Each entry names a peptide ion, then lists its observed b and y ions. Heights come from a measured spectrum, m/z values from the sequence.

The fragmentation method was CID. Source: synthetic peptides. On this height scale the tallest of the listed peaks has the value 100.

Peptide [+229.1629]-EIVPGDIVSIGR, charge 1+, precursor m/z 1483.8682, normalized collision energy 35
[472.297, 9] "b2"
[531.325, 2] "y5"
[571.365, 24] "b3"
[644.409, 100] "y6"
[725.440, 2] "b5"
[759.436, 3] "y7"
[840.466, 30] "b6"
[913.510, 21] "y9"
[953.551, 12] "b7"
[1012.579, 7] "y10"
[1052.619, 17] "b8"
[1125.663, 50] "y11"
[1139.651, 13] "b9"
[1252.735, 7] "b10"
[1309.756, 19] "b11"

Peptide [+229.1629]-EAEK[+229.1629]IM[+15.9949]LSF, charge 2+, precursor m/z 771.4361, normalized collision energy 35
[253.118, 2] "y2"
[359.213, 13] "b1"
[430.250, 7] "b2"
[458.779, 21] "b4++"
[513.238, 1] "y4"
[515.321, 39] "b5++"
[556.815, 43] "y7++"
[559.292, 24] "b3"
[588.839, 74] "b6++"
[645.381, 82] "b7++"
[688.897, 100] "b8++"
[916.550, 7] "b4"
[983.580, 14] "y6"
[1029.635, 13] "b5"
[1112.622, 6] "y7"
[1176.670, 2] "b6"
[1183.659, 12] "y8"

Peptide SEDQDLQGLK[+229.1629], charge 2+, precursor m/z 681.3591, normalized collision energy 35
[332.109, 3] "b3"
[376.276, 95] "y1"
[460.167, 8] "b4"
[489.360, 24] "y2"
[515.808, 5] "y7++"
[546.381, 100] "y3"
[573.322, 8] "y8++"
[575.194, 13] "b5"
[637.843, 8] "y9++"
[674.440, 42] "y4"
[688.278, 8] "b6"
[787.524, 13] "y5"
[816.337, 37] "b7"
[873.358, 18] "b8"
[902.551, 18] "y6"
[986.443, 47] "b9"
[1030.609, 3] "y7"

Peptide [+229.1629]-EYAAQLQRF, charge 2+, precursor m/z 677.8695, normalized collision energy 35
[322.187, 3] "y2"
[359.213, 27] "b1"
[381.716, 3] "y6++"
[450.246, 5] "y3"
[522.276, 24] "b2"
[563.330, 16] "y4"
[593.313, 30] "b3"
[595.330, 100] "b8++"
[664.350, 24] "b4"
[691.389, 5] "y5"
[762.426, 19] "y6"
[792.409, 59] "b5"
[833.463, 22] "y7"
[905.493, 30] "b6"
[996.526, 46] "y8"
[1033.552, 16] "b7"

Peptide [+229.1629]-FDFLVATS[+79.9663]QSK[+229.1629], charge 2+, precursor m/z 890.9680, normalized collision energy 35
[376.276, 17] "y1"
[377.239, 9] "b1"
[430.210, 1] "y5++"
[463.308, 10] "y2"
[492.266, 58] "b2"
[571.805, 1] "y8++"
[591.366, 27] "y3"
[639.334, 15] "b3"
[645.339, 3] "y9++"
[702.852, 26] "y10++"
[752.418, 40] "b4"
[758.365, 9] "y4"
[851.486, 100] "b5"
[859.412, 23] "y5"
[922.524, 35] "b6"
[930.450, 23] "y6"
[1023.571, 13] "b7"
[1029.518, 11] "y7"
[1142.602, 6] "y8"
[1190.570, 1] "b8"
[1289.670, 23] "y9"
[1318.628, 1] "b9"
[1404.697, 4] "y10"
[1405.660, 6] "b10"

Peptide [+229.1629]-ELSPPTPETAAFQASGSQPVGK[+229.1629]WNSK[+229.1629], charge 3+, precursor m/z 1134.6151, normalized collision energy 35
[359.213, 6] "b1"
[376.276, 2] "y1"
[463.308, 3] "y2"
[472.297, 12] "b2"
[559.329, 33] "b3"
[560.848, 10] "y5++"
[577.351, 4] "y3"
[589.358, 6] "y6++"
[638.893, 2] "y7++"
[656.382, 1] "b4"
[687.419, 24] "y8++"
[751.448, 3] "y9++"
[763.430, 9] "y4"
[794.964, 2] "y10++"
[823.475, 5] "y11++"
[854.482, 18] "b6"
[866.991, 9] "y12++"
[902.510, 8] "y13++"
[951.535, 1] "b7"
[966.539, 4] "y14++"
[1040.073, 10] "y15++"
[1075.592, 7] "y16++"
[1080.578, 10] "b8"
[1111.110, 5] "y17++"
[1120.688, 5] "y5"
[1161.634, 7] "y18++"
[1177.709, 13] "y6"
[1181.625, 4] "b9"
[1252.662, 3] "b10"
[1274.682, 22] "y20++"
[1276.778, 3] "y7"
[1320.208, 8] "b22++"
[1323.699, 9] "b11"
[1325.205, 8] "y21++"
[1373.831, 44] "y8"
[1413.247, 12] "b23++"
[1422.258, 100] "y23++"
[1465.774, 21] "y24++"
[1470.768, 12] "b12"
[1501.889, 3] "y9"
[1513.785, 6] "b25++"
[1522.316, 11] "y25++"
[1588.921, 4] "y10"
[1598.826, 4] "b13"
[1645.943, 6] "y11"
[1669.864, 3] "b14"
[1732.975, 6] "y12"
[1756.896, 1] "b15"
[1804.012, 5] "y13"
[1813.917, 1] "b16"
[1900.949, 1] "b17"
[1932.070, 2] "y14"

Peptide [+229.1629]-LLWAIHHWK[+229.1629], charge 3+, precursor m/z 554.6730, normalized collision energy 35
[343.254, 4] "b1"
[350.211, 100] "y3++"
[376.276, 47] "y1"
[418.740, 23] "y4++"
[456.338, 4] "b2"
[475.282, 3] "y5++"
[482.303, 52] "b6++"
[510.801, 2] "y6++"
[562.355, 100] "y2"
[603.840, 3] "y7++"
[642.418, 6] "b3"
[643.872, 11] "b8++"
[660.382, 6] "y8++"
[699.414, 42] "y3"
[713.455, 26] "b4"
[826.539, 58] "b5"
[836.473, 5] "y4"
[949.557, 1] "y5"
[963.598, 42] "b6"

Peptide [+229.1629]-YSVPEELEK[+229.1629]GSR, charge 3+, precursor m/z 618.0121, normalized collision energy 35
[175.119, 4] "y1"
[262.151, 1] "y2"
[319.172, 6] "y3"
[393.234, 17] "b1"
[403.240, 6] "y5++"
[459.782, 100] "y6++"
[480.266, 21] "b2"
[579.334, 76] "b3"
[637.351, 80] "y9++"
[676.387, 7] "b4"
[686.885, 14] "y10++"
[730.401, 66] "y11++"
[767.432, 41] "b9++"
[795.943, 16] "b10++"
[805.429, 57] "b5"
[839.459, 60] "b11++"
[918.557, 3] "y6"
[934.472, 50] "b6"
[1047.600, 7] "y7"
[1176.642, 11] "y8"
[1273.695, 11] "y9"

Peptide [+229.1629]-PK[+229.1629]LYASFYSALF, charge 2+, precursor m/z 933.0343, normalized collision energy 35
[559.852, 6] "b6++"
[633.387, 20] "b7++"
[684.481, 5] "b2"
[714.918, 44] "b8++"
[747.371, 1] "y6"
[758.434, 36] "b9++"
[769.926, 3] "y11++"
[793.953, 100] "b10++"
[797.565, 10] "b3"
[834.403, 3] "y7"
[850.495, 75] "b11++"
[905.440, 51] "y8"
[960.628, 6] "b4"
[1031.665, 3] "b5"
[1068.504, 1] "y9"
[1118.697, 3] "b6"
[1265.766, 5] "b7"
[1428.829, 2] "b8"
[1586.898, 1] "b10"

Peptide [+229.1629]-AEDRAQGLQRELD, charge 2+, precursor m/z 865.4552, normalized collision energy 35
[301.207, 2] "b1"
[415.722, 1] "y7++"
[430.250, 8] "b2"
[479.251, 2] "b7++"
[532.273, 2] "y4"
[535.793, 4] "b8++"
[545.277, 33] "b3"
[593.320, 21] "y10++"
[599.823, 10] "b9++"
[650.834, 11] "y11++"
[660.331, 2] "y5"
[677.873, 12] "b10++"
[701.378, 4] "b4"
[715.355, 3] "y12++"
[742.394, 32] "b11++"
[772.415, 3] "b5"
[773.415, 3] "y6"
[798.936, 100] "b12++"
[830.437, 5] "y7"
[900.474, 2] "b6"
[957.495, 2] "b7"
[958.495, 2] "y8"
[1029.532, 5] "y9"
[1070.579, 12] "b8"
[1185.633, 15] "y10"
[1198.638, 3] "b9"
[1300.660, 3] "y11"

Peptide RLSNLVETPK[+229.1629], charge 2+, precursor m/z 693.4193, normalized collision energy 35
[270.192, 3] "b2"
[357.224, 4] "b3"
[376.276, 61] "y1"
[401.747, 1] "y5++"
[406.735, 1] "b7++"
[457.259, 2] "b8++"
[471.267, 11] "b4"
[473.328, 100] "y2"
[505.785, 3] "b9++"
[515.311, 2] "y7++"
[558.827, 3] "y8++"
[574.376, 61] "y3"
[584.352, 11] "b5"
[615.369, 11] "y9++"
[683.420, 15] "b6"
[703.419, 18] "y4"
[802.487, 21] "y5"
[812.462, 85] "b7"
[913.510, 33] "b8"
[915.571, 18] "y6"
[1010.563, 6] "b9"
[1029.614, 13] "y7"
[1116.646, 7] "y8"
[1229.730, 70] "y9"

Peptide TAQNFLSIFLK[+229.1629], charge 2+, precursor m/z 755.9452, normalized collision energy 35
[301.151, 6] "b3"
[376.276, 75] "y1"
[415.194, 5] "b4"
[418.776, 1] "y5++"
[475.318, 3] "y6++"
[489.360, 52] "y2"
[548.852, 4] "y7++"
[562.262, 20] "b5"
[605.873, 10] "y8++"
[636.428, 100] "y3"
[669.903, 21] "y9++"
[675.346, 18] "b6"
[705.421, 18] "y10++"
[749.512, 15] "y4"
[762.378, 2] "b7"
[836.544, 46] "y5"
[875.462, 15] "b8"
[949.628, 34] "y6"
[1022.531, 17] "b9"
[1096.697, 7] "y7"
[1135.615, 30] "b10"
[1210.740, 6] "y8"

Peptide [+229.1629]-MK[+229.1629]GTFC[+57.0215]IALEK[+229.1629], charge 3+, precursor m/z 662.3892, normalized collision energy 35
[345.223, 1] "y4++"
[359.738, 4] "b2++"
[361.211, 2] "b1"
[376.276, 25] "y1"
[388.249, 2] "b3++"
[438.772, 11] "b4++"
[505.318, 39] "y2"
[512.307, 17] "b5++"
[592.322, 100] "b6++"
[605.839, 1] "y8++"
[618.402, 45] "y3"
[634.350, 4] "y9++"
[648.864, 50] "b7++"
[684.383, 100] "b8++"
[689.440, 59] "y4"
[718.469, 2] "b2"
[740.925, 36] "b9++"
[775.490, 1] "b3"
[802.524, 14] "y5"
[805.446, 28] "b10++"
[812.978, 9] "y10++"
[876.538, 2] "b4"
[962.554, 8] "y6"
[1023.606, 3] "b5"
[1109.623, 3] "y7"
[1183.637, 2] "b6"
[1210.670, 1] "y8"
[1267.692, 1] "y9"
[1296.721, 1] "b7"
[1367.758, 1] "b8"

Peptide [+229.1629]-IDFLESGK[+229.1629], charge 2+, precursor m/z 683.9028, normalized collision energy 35
[343.254, 17] "b1"
[376.276, 16] "y1"
[433.297, 12] "y2"
[458.281, 100] "b2"
[520.329, 45] "y3"
[605.350, 32] "b3"
[649.372, 38] "y4"
[718.434, 25] "b4"
[762.456, 27] "y5"
[847.476, 41] "b5"
[909.524, 90] "y6"
[934.508, 8] "b6"
[991.530, 4] "b7"
[1024.551, 43] "y7"